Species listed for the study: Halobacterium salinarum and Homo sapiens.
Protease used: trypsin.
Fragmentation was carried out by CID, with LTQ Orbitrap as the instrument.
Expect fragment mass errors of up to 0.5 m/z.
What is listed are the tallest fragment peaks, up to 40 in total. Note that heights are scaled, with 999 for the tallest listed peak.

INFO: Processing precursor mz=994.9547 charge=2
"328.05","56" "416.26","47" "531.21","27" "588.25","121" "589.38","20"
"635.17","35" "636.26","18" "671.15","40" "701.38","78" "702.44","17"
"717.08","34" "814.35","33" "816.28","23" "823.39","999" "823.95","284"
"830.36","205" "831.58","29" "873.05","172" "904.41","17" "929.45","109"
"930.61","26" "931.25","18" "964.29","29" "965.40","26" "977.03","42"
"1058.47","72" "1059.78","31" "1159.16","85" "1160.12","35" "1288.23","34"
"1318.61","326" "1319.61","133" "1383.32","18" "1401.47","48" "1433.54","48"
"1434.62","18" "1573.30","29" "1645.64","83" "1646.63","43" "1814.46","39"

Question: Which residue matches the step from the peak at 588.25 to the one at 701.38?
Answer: The peaks are 113.13 apart, matching leucine or isoleucine (L/I) with residue mass 113.08.

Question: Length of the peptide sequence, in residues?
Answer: The peptide has 18 residues.

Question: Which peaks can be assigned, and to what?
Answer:
ion	m/z
y4	416.26
y5 +D	531.21
y6 +G	588.25
y7 +L	701.38
y8 +E	830.36
y9 +V	929.45
y10 +E	1058.47
y12 +PY	1318.61
y13 +D	1433.54
y15 +PD	1645.64
y15^2	823.39
y16^2 +V	873.05
b6	671.15
b8 +PY	931.25
b12	1401.47
y3-NH3	328.05
y15-H2O^2	814.35
y6 isotope	589.38
y7 isotope	702.44
y9 isotope	930.61
y12 isotope	1319.61
y13 isotope	1434.62
y15 isotope	1646.63

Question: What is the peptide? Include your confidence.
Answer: EDVPDDPYEVELGDAAVR
P(correct): 0.99

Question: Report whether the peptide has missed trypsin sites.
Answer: Missed sites: 0.

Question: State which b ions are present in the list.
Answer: b6, b8 and b12.

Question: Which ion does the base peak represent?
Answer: The signal at m/z 823.39 is annotated y15^2: the last 15 residues (PDDPYEVELGDAAVR), charge 2+.